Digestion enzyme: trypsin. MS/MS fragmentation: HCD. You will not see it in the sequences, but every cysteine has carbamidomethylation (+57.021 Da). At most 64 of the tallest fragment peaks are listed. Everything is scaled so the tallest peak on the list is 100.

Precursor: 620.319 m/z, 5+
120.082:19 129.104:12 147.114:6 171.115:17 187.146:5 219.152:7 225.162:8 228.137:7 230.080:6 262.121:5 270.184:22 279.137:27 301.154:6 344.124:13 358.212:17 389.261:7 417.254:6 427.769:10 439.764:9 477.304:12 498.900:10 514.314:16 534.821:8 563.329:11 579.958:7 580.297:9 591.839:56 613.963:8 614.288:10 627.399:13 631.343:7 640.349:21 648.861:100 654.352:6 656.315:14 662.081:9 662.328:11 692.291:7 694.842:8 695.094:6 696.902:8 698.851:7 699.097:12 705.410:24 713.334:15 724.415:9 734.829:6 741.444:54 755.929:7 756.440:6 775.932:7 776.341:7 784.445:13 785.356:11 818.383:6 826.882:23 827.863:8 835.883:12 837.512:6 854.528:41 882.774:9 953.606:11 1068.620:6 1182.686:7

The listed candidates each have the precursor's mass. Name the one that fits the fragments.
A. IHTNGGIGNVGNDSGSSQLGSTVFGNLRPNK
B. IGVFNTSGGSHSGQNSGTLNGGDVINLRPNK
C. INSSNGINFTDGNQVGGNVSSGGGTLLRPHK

B, i.e. IGVFNTSGGSHSGQNSGTLNGGDVINLRPNK.

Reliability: 99%
Peak labels:
120.082 imm F
129.104 y1-H2O
147.114 y1
171.115 b2
228.137 int(LN)
230.080 int(GGD)
262.121 int(FN)
270.184 b3
344.124 int(NGGD)
358.212 y3
389.261 a4
417.254 b4
427.769 y7²⁺
477.304 y8²⁺
514.314 y4
534.821 y9²⁺
563.329 y10²⁺
591.839 y11²⁺
627.399 y5
640.349 y12-NH3²⁺
648.861 y12²⁺
656.315 b14-H2O²⁺
705.410 y13²⁺
713.334 b15-H2O²⁺
724.415 y6-NH3
741.444 y6
755.929 y14²⁺
775.932 y15-NH3²⁺
784.445 y15²⁺
835.883 b18-H2O²⁺
854.528 y7
953.606 y8
1068.620 y9